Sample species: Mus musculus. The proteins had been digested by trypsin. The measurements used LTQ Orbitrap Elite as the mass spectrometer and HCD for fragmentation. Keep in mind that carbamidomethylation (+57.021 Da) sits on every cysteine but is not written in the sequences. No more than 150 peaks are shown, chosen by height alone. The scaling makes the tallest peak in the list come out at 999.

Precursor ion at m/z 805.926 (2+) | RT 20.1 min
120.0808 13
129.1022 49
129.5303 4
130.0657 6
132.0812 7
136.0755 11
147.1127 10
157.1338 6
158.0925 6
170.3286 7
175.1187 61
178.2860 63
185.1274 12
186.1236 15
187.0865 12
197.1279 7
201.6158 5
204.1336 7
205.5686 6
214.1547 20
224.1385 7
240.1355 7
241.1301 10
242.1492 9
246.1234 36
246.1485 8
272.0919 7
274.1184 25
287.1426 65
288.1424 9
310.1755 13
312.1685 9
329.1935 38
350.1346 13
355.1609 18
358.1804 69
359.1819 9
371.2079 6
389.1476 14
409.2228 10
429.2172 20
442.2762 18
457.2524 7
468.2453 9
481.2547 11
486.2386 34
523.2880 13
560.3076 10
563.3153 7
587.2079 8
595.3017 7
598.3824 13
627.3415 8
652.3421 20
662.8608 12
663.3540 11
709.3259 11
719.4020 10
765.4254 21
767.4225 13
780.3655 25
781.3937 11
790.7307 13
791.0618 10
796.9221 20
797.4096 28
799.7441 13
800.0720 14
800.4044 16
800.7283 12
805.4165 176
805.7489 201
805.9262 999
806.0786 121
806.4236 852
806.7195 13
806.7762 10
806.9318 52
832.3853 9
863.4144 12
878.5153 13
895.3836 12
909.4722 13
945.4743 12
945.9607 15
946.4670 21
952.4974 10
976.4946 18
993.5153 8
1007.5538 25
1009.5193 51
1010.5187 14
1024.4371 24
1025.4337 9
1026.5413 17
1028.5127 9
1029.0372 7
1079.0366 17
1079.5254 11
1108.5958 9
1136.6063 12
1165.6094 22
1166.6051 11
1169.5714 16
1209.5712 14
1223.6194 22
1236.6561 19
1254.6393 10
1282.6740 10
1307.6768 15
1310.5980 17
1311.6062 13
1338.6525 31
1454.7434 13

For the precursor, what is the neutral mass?
First m/z − 1.00728, then × 2: 1609.837 Da.

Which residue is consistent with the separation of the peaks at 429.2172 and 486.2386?
The spacing comes out at 57.0214. That corresponds to glycine (G), residue mass 57.0215.

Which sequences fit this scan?
(+42.01)-MLAAGVGGQGERLPGR [high, 99%]

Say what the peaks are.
{"175.1187": "y1", "329.1935": "y3", "442.2762": "y4", "598.3824": "y5", "1026.5413": "y10", "563.3153": "y11 2+", "627.3415": "y13 2+", "662.8608": "y14 2+", "719.4020": "y15 2+", "287.1426": "b2", "358.1804": "b3", "429.2172": "b4", "486.2386": "b5", "1169.5714": "b12", "1282.6740": "b13", "158.0925": "y1-NH3", "312.1685": "y3-NH3", "767.4225": "y7-NH3", "952.4974": "y9-NH3", "1009.5193": "y10-NH3", "1108.5958": "y11-NH3", "1165.6094": "y12-NH3", "1236.6561": "y13-NH3", "1307.6768": "y14-NH3", "796.9221": "prec-H2O 2+", "797.4096": "prec-NH3 2+", "805.9262": "prec 2+", "359.1819": "b3 isotope", "806.4236": "prec 2+ isotope", "806.9318": "prec 2+ 2nd isotope", "1010.5187": "y10-NH3 isotope", "1166.6051": "y12-NH3 isotope"}